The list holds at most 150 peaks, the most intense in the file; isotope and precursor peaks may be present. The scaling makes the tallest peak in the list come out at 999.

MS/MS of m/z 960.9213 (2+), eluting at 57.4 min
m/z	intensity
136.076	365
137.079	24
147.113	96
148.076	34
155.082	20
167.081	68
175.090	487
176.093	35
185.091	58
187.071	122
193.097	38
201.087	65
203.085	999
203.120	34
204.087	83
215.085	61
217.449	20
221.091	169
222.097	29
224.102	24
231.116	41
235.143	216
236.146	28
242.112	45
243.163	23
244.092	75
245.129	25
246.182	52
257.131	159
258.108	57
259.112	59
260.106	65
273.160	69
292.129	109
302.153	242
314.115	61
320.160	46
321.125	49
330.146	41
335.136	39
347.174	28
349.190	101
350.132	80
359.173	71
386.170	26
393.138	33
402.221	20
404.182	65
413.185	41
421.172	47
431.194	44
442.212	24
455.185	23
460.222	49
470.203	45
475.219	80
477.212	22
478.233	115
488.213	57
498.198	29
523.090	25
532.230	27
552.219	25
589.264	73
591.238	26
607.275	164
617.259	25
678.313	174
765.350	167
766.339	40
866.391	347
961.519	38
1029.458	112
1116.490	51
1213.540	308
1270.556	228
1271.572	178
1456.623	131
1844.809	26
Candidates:
#1 AMVYGEGPSYTSAEECVK (99%)
PTMs: none; Formula: C82H125N19O30S2; Mass error: -0.0 ppm; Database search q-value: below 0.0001; Protein: 2,3-bisphosphoglycerate-independent phosphoglycerate mutase (gpmI, A0A0B6A9S2); Residues: 204-221; Protein's organism: Priestia megaterium; Measured neutral mass: 1919.828 Da; Order not fixed by the main ion series: A1-M2, G5-E6
Peak annotations:
m/z 147.113: y1
m/z 246.182: y2
m/z 349.190: y3
m/z 478.233: y4
m/z 607.275: y5
m/z 678.313: y6
m/z 765.350: y7
m/z 866.391: y8
m/z 1029.458: y9
m/z 1116.490: y10
m/z 1213.540: y11
m/z 1270.556: y12
m/z 1456.623: y14
m/z 203.085: b2
m/z 302.153: b3
m/z 460.222: y4-H2O
m/z 589.264: y5-H2O
m/z 175.090: a2
m/z 155.082: int GP
m/z 167.081: int PS-H2O
m/z 185.091: int PS
m/z 187.071: int GE
m/z 193.097: int YG-CO
m/z 201.087: int AE
m/z 203.120: int MV-CO
m/z 221.091: int YG
m/z 224.102: int GPS-H2O
m/z 231.116: int MV
m/z 242.112: int GPS
m/z 244.092: int GEG
m/z 320.160: int VYG
m/z 350.132: int YGE
m/z 136.076: immonium Y
m/z 137.079: immonium Y 13C
m/z 176.093: a2 13C
m/z 204.087: b2 13C
m/z 222.097: int YG 13C

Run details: The sample was prepared from Priestia megaterium NBRC 15308 = ATCC 14581. Sample details: strain: NBRC 15308 (ATCC 14581). Digestion enzyme: trypsin. Instrument for these spectra: Q Exactive.